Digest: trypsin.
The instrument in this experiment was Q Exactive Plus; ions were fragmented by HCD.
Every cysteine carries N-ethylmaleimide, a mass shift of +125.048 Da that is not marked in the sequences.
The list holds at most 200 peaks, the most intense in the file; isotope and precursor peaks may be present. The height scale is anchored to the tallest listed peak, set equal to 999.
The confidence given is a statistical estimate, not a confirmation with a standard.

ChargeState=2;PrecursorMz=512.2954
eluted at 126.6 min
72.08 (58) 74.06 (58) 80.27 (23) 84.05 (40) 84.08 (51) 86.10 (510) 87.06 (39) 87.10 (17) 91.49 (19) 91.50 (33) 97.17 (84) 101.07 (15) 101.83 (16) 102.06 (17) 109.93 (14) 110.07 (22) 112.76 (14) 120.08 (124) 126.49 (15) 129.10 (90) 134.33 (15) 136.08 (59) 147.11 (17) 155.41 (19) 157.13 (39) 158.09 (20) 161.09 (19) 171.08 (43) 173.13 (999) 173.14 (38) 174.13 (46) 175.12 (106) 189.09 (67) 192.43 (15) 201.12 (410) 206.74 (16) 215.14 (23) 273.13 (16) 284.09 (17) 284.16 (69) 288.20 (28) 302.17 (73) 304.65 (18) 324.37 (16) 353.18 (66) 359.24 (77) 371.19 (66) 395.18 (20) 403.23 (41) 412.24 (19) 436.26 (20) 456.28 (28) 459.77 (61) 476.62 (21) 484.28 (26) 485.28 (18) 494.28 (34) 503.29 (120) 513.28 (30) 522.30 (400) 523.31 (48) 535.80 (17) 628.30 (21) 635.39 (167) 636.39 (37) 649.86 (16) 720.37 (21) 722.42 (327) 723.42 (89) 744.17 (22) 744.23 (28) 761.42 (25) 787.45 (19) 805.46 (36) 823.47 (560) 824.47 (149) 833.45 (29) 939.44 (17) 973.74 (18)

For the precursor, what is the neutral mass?
Neutral mass: 1022.576 Da; formula: (m/z − 1.00728) × 2.

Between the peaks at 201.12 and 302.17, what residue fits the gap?
The match is threonine (T): gap 101.05, residue mass 101.05.

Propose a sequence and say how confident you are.
SLTSIYALR
Reliability: 0.99

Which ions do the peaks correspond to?
a2+ = 173.13; y7+ = 823.47; imm(L/I) = 86.10; b2+ = 201.12; y4+ = 522.30; y6+ = 722.42; y5+ = 635.39; y7+ iso1 = 824.47; precursor-H2O++ = 503.29; y1+ = 175.12; y6+ iso1 = 723.42; y3+ = 359.24; b3+ = 302.17; b3-H2O+ = 284.16; int TS = 189.09; b4-H2O+ = 371.19; y8-H2O++ = 459.77; imm(Y) = 136.08; imm(T) = 74.06; y4+ iso1 = 523.31; a2+ iso1 = 174.13; int TS-H2O = 171.08; y7-H2O++ = 403.23; y5+ iso1 = 636.39; y7-H2O+ = 805.46; y2+ = 288.20; b5-H2O+ = 484.28; int LT = 215.14; y1-NH3+ = 158.09; int TS-CO = 161.09; y7++ = 412.24; b5-H2O+ iso1 = 485.28; imm(L/I) iso1 = 87.10

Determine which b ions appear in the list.
b2 and b3.

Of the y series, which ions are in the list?
y1, y2, y3, y4, y5, y6 and y7.